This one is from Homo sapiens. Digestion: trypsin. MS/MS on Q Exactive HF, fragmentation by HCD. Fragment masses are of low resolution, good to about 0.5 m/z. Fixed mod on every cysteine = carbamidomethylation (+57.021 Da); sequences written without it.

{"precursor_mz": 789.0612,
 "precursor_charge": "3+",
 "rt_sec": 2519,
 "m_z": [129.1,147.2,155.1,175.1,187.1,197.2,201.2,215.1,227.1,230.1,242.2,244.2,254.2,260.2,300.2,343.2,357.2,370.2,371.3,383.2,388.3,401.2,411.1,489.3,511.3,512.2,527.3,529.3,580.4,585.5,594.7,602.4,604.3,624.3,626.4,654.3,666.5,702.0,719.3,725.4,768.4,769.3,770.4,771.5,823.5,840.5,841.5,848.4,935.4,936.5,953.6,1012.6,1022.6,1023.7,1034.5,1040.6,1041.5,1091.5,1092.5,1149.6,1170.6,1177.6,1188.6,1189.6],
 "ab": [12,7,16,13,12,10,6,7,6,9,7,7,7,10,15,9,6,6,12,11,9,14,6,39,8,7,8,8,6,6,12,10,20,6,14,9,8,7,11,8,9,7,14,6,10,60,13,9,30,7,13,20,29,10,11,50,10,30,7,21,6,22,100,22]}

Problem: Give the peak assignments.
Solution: y11 = 1188.6 | b7 = 840.5 | b9 or y19^2 = 1040.6 | y4 = 489.3 | y8 = 935.4 | y10 = 1091.5 | b9-H2O = 1022.6 | b10 = 1177.6 | y11 iso1 = 1189.6 | y5 = 604.3 | a9 = 1012.6 | b5 = 626.4 | y1 = 175.1 | b8 = 953.6 | b7 iso1 = 841.5 | a1 = 129.1 | y11^2 = 594.7 | y6 = 719.3 | y9 = 1034.5 | b9-H2O iso1 = 1023.7 | y3-H2O = 343.2 | y7 = 848.4 | y12-H2O^2 = 654.3 | b4 = 527.3 | b6 = 725.4 | b12^2 = 666.5 | y10 iso1 = 1092.5 | y2-H2O = 244.2 | y11-H2O = 1170.6 | b10-H2O^2 = 580.4

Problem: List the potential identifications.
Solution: REQIVVDLSHPGVSEDDQVSR (0.99)

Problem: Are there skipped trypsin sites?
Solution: 1: after R1.